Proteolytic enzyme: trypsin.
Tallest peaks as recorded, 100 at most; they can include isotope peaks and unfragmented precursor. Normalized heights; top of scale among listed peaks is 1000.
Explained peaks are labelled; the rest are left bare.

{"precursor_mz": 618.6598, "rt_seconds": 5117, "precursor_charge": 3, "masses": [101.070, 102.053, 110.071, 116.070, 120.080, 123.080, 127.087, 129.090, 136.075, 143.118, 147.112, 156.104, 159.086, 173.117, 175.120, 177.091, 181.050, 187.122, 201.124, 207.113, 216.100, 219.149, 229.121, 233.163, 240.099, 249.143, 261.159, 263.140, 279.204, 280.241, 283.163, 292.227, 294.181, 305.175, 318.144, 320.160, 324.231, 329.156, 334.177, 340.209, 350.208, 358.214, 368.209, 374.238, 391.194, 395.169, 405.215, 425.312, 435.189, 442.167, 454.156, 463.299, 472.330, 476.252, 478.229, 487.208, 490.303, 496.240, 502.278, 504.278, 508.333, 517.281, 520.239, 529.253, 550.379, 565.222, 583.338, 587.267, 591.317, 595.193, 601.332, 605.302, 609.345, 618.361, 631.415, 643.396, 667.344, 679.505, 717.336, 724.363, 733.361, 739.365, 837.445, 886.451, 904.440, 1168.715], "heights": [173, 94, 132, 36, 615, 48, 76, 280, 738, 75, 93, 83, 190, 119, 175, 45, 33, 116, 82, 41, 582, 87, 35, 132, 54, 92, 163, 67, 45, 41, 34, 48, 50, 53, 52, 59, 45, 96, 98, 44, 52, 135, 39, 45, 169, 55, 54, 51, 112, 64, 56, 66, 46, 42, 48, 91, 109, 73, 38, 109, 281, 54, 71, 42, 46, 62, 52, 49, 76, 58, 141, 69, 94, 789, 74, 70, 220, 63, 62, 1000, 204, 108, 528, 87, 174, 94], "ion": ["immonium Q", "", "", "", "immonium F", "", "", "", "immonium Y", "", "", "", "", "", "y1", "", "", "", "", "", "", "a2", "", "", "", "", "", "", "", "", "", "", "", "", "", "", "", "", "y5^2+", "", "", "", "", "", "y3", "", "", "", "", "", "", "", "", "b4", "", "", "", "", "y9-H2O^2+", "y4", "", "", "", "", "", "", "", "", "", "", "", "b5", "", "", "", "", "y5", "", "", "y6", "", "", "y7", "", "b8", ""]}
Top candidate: VFQTELDAILGYISER - high, 99%
Modifications: none
Calculated monoisotopic mass: 1852.9571 Da
Precursor mass error: +0.3 ppm
Bond coverage: 9 of 15
Observed mass: 1852.958 Da